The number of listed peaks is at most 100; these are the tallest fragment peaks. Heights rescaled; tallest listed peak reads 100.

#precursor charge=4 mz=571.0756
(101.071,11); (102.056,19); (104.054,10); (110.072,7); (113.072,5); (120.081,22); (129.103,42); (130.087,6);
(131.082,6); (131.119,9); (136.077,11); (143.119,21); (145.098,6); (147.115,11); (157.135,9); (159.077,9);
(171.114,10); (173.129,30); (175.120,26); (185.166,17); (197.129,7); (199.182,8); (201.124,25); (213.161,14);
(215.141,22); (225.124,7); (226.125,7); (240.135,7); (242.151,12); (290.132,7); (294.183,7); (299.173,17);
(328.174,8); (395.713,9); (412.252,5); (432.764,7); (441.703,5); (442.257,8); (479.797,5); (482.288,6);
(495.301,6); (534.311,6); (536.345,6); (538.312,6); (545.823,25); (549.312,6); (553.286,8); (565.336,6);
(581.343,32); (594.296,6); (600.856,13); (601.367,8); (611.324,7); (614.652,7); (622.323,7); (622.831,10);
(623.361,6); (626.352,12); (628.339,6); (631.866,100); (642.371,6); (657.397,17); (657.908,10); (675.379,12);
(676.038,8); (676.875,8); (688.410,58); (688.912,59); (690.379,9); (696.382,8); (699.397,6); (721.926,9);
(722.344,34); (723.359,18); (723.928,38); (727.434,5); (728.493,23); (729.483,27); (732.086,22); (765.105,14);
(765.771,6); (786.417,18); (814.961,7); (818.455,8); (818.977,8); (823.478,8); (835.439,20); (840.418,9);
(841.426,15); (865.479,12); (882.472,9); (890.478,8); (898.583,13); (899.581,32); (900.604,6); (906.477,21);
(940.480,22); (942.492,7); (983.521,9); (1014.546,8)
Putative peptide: ILHDDQLAITATTVRVPVYR [99%]
Mods: none
Error: +6.3 ppm
Share of listed intensity explained: 35%
Bonds covered: 11 of 19
From protein: Aspartate-semialdehyde dehydrogenase (asd, A0A1M6B6U7)
Observed mass: 2280.273 Da
Order not fixed by the main ion series: I1-D4, T13-V16, P17-Y19
Fragment annotation: 631.866 [y11^2], 688.912 [y12^2 M+1], 688.410 [y12^2], 723.928 [y13^2], 722.344 [b6], 581.343 [y10^2], 175.120 [y1], 545.823 [y9^2], 906.477 [b8], 835.439 [b7], 865.479 [b16-18^2], 136.077 [Imm-Y], 101.071 [Imm-Q], 199.182 [a2], 110.072 [Imm-H], 240.135 [b4^2], 623.361 [y11-17^2], 495.301 [y8^2], 594.296 [b5], 534.311 [y4]

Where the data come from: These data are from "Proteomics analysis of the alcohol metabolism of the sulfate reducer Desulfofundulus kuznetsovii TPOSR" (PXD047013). Sample origin: Desulfofundulus sp. TPOSR. Cell pellets sonicated in Tris-HCl, reduced (DTT), denatured (urea), alkylated (acrylamide), protein aggregation capture on magnetic beads, trypsin digestion, C8 cleanup; nanoLC C18 50 min gradient, Orbitrap Exploris 480 MS/MS, label-free quantification. Recorded for this sample: strain: TPOSR (DSM 110707); genome: GCF_011393055.1; material: cells; treatment: lactate (20 mM) as electron donor; time: mid-exponential phase. Peptides were produced with trypsin as the protease. Fragmentation was carried out by HCD, with Orbitrap Exploris 480 as the instrument.